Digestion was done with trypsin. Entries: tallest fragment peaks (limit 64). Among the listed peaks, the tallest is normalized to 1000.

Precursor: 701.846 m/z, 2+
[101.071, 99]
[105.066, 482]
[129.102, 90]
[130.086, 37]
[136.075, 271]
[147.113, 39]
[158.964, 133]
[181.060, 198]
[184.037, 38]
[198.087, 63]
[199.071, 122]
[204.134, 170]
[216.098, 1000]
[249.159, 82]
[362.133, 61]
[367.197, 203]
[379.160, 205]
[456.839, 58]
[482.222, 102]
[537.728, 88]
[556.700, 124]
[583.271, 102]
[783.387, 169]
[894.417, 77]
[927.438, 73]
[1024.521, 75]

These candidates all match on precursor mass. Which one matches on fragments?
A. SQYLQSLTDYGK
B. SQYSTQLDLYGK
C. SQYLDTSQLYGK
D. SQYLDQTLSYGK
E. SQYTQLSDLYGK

A; SQYLQSLTDYGK. Count of matched b and y ions: 9 for A, 6 for B, 6 for C, 6 for D and 6 for E.

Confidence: 99%
Fragment matches:
* 101.071 = immonium Q
* 129.102 = y1-H2O
* 130.086 = y1-NH3
* 136.075 = immonium Y
* 147.113 = y1
* 198.087 = b2-H2O
* 199.071 = b2-NH3
* 204.134 = y2
* 216.098 = b2
* 362.133 = b3-NH3
* 367.197 = y3
* 379.160 = b3
* 482.222 = y4
* 583.271 = y5
* 783.387 = y7
* 894.417 = y8-NH3
* 1024.521 = y9